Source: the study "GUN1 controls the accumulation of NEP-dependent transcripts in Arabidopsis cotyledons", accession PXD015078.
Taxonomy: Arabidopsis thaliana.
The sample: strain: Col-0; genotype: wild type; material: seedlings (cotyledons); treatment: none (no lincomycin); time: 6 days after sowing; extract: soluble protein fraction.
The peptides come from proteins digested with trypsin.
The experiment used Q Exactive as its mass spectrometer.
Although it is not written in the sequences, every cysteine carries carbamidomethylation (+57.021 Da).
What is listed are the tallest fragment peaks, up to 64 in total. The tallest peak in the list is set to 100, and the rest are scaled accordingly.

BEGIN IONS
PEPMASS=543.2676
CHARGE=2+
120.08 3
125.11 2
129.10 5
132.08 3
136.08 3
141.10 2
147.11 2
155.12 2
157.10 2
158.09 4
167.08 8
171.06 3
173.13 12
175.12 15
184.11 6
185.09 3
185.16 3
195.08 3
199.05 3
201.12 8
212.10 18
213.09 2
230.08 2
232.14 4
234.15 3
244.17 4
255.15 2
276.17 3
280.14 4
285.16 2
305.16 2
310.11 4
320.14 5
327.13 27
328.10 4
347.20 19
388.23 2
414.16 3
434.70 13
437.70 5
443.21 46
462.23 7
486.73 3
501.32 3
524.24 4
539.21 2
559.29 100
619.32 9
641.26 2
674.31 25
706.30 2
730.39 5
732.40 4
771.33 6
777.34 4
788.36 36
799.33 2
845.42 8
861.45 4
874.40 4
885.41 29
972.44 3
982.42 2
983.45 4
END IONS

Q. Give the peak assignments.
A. 175.12 = y1, 276.17 = y2, 347.20 = y3, 462.23 = y4, 559.29 = y5, 280.14 = y5²⁺, 674.31 = y6, 788.36 = y7, 885.41 = y8, 443.21 = y8²⁺, 972.44 = y9, 486.73 = y9²⁺, 201.12 = b2, 158.09 = y1-NH3, 771.33 = y7-NH3, 434.70 = y8-NH3²⁺, 173.13 = a2, 157.10 = internal-SP-CO, 167.08 = internal-SP-H2O, 184.11 = internal-PN-CO, 185.09 = internal-SP, 212.10 = internal-PN, 213.09 = internal-DP, 230.08 = internal-ND, 327.13 = internal-PND, 539.21 = internal-PNDPD

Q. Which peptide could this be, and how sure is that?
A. LSPNDPDATR
Confidence: 99%
Other candidates: nothing close

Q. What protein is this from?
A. Serine/threonine-protein phosphatase 5 (PAPP5, Q84XU2), residues 110 to 119 (not unique: other genes encoding it, 2).

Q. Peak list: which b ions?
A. b2.